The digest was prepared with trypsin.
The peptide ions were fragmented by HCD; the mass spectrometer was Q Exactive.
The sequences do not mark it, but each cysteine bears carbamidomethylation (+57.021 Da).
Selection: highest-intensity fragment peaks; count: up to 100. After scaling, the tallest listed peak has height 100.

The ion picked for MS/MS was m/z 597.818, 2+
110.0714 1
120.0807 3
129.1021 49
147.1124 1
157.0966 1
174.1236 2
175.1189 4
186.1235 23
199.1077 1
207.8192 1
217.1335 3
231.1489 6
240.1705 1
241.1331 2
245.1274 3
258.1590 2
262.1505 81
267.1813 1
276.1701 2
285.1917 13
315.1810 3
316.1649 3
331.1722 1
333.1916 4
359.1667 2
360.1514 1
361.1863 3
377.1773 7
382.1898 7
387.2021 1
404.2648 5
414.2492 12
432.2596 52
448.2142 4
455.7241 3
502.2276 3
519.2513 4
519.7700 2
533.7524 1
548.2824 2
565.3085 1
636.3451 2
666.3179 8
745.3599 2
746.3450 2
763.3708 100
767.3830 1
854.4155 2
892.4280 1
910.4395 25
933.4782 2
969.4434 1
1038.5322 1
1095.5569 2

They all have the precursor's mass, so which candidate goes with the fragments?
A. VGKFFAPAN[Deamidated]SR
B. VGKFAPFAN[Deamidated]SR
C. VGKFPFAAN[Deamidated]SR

C fits best. Totals of matched b and y ions: 16 for A, 16 for B and 18 for C.

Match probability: 0.99
Identified fragments: imm. F 120.0807, a2 129.1021, b2 157.0966, y1 175.1189, int(GK) 186.1235, y2-NH3 245.1274, y2 262.1505, b3-H2O 267.1813, int(KF) 276.1701, b3 285.1917, int(PFA) 316.1649, int(GKF) 333.1916, y3-H2O 359.1667, y3-NH3 360.1514, y3 377.1773, y7 2+ 382.1898, int(PFAA) 387.2021, a4 404.2648, b4-H2O 414.2492, b4 432.2596, y4 448.2142, y8 2+ 455.7241, y5-NH3 502.2276, y5 519.2513, y9 2+ 519.7700, y10 2+ 548.2824, y6 666.3179, y7-H2O 745.3599, y7-NH3 746.3450, y7 763.3708, y8-H2O 892.4280, y8 910.4395, b9 933.4782, y9 1038.5322, y10 1095.5569